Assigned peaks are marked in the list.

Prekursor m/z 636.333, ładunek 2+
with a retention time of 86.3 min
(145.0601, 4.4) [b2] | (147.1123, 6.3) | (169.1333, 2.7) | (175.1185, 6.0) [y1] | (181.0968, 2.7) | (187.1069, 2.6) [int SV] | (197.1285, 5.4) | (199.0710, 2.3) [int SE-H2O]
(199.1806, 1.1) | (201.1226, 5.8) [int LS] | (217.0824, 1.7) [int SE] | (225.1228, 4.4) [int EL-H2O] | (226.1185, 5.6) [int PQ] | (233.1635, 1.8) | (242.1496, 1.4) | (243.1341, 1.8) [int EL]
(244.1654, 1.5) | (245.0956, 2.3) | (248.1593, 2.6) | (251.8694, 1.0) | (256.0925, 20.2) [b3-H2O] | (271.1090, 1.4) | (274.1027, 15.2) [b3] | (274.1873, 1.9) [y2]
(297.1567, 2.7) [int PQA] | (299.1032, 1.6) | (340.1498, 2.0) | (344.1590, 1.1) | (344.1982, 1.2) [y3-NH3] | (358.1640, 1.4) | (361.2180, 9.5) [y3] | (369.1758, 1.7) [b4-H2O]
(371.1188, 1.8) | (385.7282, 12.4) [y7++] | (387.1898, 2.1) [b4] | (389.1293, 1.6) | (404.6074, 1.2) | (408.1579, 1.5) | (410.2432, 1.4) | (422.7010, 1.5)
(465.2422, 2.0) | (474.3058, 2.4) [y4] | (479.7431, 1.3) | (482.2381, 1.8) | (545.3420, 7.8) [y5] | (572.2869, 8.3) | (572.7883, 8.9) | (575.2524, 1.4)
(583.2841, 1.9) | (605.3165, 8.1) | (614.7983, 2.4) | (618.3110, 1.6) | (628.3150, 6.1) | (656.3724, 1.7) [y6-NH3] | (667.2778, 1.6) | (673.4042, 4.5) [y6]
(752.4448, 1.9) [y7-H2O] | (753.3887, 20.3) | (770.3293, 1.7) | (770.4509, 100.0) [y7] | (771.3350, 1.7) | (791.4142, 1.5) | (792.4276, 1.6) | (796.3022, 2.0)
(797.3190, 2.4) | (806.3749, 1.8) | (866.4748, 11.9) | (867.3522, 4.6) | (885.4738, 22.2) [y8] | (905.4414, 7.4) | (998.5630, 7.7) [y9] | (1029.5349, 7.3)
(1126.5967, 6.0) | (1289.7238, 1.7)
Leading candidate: GSELDPQALSVR, confident, 99%
Mods: none
Formula: C53H90N16O20
Calculated monoisotopic mass: 1270.6517 Da
Share of listed intensity explained: 61%
Bonds covered: 10 of 11
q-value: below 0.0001
Neutral mass: 1270.651 Da

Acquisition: The study tests whether the histone-fold protein Bd0055 is an abundant chromatin component in the predatory bacterium Bdellovibrio bacteriovorus. Label-free proteomics was done on whole cell extracts of attack-phase cells and on sucrose-gradient fractions (soluble top fraction versus nucleoid fraction) to measure protein abundance and nucleoid enrichment. This deposit holds whole cell extract runs and top-fraction runs, each in duplicate. Sample conditions: organism: Bdellovibrio bacteriovorus; material: cells; extract: whole cell extract; method: Q Exactive, HCD, 120 min gradient. Peptides were generated by digestion with trypsin. Fragment ions were generated by HCD.